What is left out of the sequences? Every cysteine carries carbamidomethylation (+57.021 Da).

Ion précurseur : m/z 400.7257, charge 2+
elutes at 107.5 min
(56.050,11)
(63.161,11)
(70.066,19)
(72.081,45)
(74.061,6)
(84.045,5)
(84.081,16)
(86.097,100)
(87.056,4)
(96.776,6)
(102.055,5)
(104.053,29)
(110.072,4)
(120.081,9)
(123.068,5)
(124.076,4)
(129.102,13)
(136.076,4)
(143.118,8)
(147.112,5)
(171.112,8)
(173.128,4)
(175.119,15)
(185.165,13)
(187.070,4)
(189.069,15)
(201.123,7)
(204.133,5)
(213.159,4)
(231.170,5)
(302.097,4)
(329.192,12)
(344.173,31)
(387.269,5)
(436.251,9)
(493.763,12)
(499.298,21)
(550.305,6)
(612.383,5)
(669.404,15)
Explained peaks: 175.119 is y1, 329.192 is y3, 499.298 is y5, 612.383 is y6, 669.404 is y7, 189.069 is b2, 143.118 is int GL-CO, 171.112 is int GL, 70.066 is imm. P, 86.097 is imm. L/I, 104.053 is imm. M
Peptide candidates: {"MGLGIGPR": 0.50, "MGIGIGPR": 0.50}
The sequence fits with Ile and with Leu.

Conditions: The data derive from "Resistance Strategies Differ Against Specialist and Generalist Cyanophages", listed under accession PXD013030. Recorded for this sample: organism: Synechococcus; treatment: cyanophage infection. For digestion, trypsin was used. The instrument in this experiment was Q Exactive; ions were fragmented by HCD.